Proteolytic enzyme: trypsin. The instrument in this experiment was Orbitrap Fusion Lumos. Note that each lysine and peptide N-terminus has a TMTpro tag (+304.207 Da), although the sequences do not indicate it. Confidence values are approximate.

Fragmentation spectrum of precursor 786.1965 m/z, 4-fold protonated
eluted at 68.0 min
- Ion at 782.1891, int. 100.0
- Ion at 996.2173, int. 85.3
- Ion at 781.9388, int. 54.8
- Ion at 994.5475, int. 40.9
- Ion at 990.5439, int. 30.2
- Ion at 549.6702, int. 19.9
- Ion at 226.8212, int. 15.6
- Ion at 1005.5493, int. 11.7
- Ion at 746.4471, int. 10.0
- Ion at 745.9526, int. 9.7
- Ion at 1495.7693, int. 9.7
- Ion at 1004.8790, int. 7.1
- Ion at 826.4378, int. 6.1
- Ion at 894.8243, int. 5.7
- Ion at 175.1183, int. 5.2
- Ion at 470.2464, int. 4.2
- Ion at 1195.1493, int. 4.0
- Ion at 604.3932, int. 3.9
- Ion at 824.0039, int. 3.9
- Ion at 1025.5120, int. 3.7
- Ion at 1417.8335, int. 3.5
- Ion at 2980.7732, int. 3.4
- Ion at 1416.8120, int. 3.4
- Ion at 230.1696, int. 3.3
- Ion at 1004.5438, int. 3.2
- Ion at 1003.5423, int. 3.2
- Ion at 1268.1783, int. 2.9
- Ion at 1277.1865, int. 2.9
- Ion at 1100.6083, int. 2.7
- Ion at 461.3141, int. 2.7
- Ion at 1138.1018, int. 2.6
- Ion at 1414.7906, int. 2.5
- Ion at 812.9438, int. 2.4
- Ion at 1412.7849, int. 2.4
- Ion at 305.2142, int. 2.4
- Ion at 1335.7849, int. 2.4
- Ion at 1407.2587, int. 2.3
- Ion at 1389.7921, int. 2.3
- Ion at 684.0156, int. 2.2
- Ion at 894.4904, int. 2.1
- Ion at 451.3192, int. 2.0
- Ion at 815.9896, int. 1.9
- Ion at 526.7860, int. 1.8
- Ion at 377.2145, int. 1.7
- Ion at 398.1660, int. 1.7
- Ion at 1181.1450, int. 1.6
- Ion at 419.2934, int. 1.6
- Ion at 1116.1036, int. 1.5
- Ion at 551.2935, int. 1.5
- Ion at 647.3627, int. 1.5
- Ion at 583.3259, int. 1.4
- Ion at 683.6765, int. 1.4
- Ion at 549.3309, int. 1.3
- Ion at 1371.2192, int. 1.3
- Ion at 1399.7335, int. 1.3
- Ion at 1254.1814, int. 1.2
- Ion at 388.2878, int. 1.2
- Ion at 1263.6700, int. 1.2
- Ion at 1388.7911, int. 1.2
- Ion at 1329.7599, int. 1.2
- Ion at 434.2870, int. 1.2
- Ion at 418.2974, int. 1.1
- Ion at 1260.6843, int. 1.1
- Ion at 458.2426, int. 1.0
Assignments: 175.1183 [y1 +R], 434.2870 [y4(2+) +LFK], 604.3932 [y7(2+) +NIL], 745.9526 [y10(2+) +PGE], 824.0039 [y11(2+) +R], 549.6702 [y11(3+)], 894.4904 [y20(3+)], 461.3141 [b1 +R], 377.2145 [b3(2+) +YE], 470.2464 [b5(2+) +GE], 526.7860 [b6(2+) +I], 583.3259 [b7(2+) +I], 647.3627 [b8(2+) +Q], 1495.7693 [b10 +SD], 826.4378 [b11(2+) +R], 551.2935 [b11(3+)], 683.6765 [b15(3+)], 1138.1018 [b17(2+) +IL], 1268.1783 [b19(2+) +LF], 781.9388 [precursor-NH3(4+)], 398.1660 [int. PGEN], 305.2142 [whole tag], 684.0156 [b15(3+) M+1], 782.1891 [precursor-NH3(4+) M+1], 894.8243 [y20(3+) M+1]
ID: RYEGEIIQSDRPGENILLFKR (prob. 99%)
Molecular formula: C128[13C]14H231N35[15N]4O40
Monoisotopic mass: 3140.7592 Da
Precursor error: -0.7 ppm
Matched intensity: 48%
Cleavages seen: 13 of 20
Neutral mass: 3140.757 Da
Residues whose order the peaks leave open: Y2-E3, G4-E5, S9-D10, P12-E14, L18-F19